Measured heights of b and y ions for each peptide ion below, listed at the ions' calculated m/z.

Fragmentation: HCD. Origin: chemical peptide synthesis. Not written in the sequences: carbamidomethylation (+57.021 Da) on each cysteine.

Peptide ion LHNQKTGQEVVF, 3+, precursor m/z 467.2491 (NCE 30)
[166.086,1000] [y1]
[251.150,360] [b2]
[265.155,120] [y2]
[365.193,50] [b3]
[454.248,100] [y8^2]
[493.252,70] [b4]
[518.762,440] [b9^2]
[568.296,390] [b10^2]
[617.831,70] [b11^2]
[621.347,30] [b5]
[722.394,20] [b6]
[907.474,10] [b8]
[1036.517,40] [b9]
[1135.585,20] [b10]

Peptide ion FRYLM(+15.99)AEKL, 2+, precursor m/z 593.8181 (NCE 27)
[132.102,20] [y1]
[260.197,280] [y2]
[304.177,60] [b2]
[364.183,50] [b5^2]
[389.239,30] [y3]
[399.702,30] [b6^2]
[460.277,30] [y4]
[464.223,20] [b7^2]
[520.284,30] [y8^2]
[528.271,50] [b8^2]
[580.324,70] [b4]
[727.360,130] [b5]
[798.397,190] [b6]
[883.459,30] [y7]
[927.439,1000] [b7]
[1055.534,40] [b8]

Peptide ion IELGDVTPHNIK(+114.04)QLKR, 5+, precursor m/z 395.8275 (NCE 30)
[175.119,260] [y1]
[243.134,630] [b2]
[303.214,130] [y2]
[356.218,90] [b3]
[384.232,770] [y8^3]
[393.751,120] [y5^2]
[413.239,90] [b4]
[416.298,220] [y3]
[416.583,1000] [y9^3]
[450.293,140] [y6^2]
[507.314,450] [y7^2]
[528.266,250] [b5]
[544.357,330] [y4]
[575.844,760] [y8^2]
[624.370,390] [y9^2]
[627.335,50] [b6]
[674.894,50] [y10^2]
[786.494,190] [y5]
[899.578,90] [y6]
[1013.621,150] [y7]

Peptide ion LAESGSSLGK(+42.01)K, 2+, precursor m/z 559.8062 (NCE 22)
[147.113,140] [y1]
[185.128,810] [b2]
[314.171,390] [b3]
[317.218,30] [y2]
[359.708,20] [y7^2]
[374.240,220] [y3]
[401.203,190] [b4]
[403.224,20] [y8^2]
[458.225,70] [b5]
[467.746,620] [y9^2]
[487.324,90] [y4]
[503.264,220] [y10^2]
[545.257,50] [b6]
[574.356,170] [y5]
[632.289,30] [b7]
[661.388,190] [y6]
[718.409,450] [y7]
[745.373,50] [b8]
[802.394,10] [b9]
[805.441,890] [y8]
[934.484,1000] [y9]
[972.500,90] [b10]
[1005.521,270] [y10]

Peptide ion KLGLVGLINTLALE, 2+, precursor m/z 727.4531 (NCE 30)
[148.060,460] [y1]
[242.186,30] [b2]
[261.145,1000] [y2]
[299.208,20] [b3]
[332.182,100] [y3]
[412.292,100] [b4]
[445.266,20] [y4]
[454.800,40] [b9^2]
[505.324,320] [b10^2]
[511.360,100] [b5]
[561.866,40] [b11^2]
[568.382,30] [b6]
[597.384,30] [b12^2]
[681.466,80] [b7]
[794.550,100] [b8]
[908.593,50] [b9]
[1009.640,160] [b10]
[1122.724,90] [b11]
[1193.762,240] [b12]

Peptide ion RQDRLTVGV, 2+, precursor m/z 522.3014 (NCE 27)
[118.086,150] [y1]
[175.108,500] [y2]
[274.176,170] [y3]
[278.651,220] [b4^2]
[285.167,140] [b2]
[335.193,110] [b5^2]
[385.717,300] [b6^2]
[400.194,1000] [b3]
[435.251,310] [b7^2]
[463.762,350] [b8^2]
[556.295,70] [b4]
[644.409,930] [y6]
[759.436,140] [y7]
[887.495,290] [y8]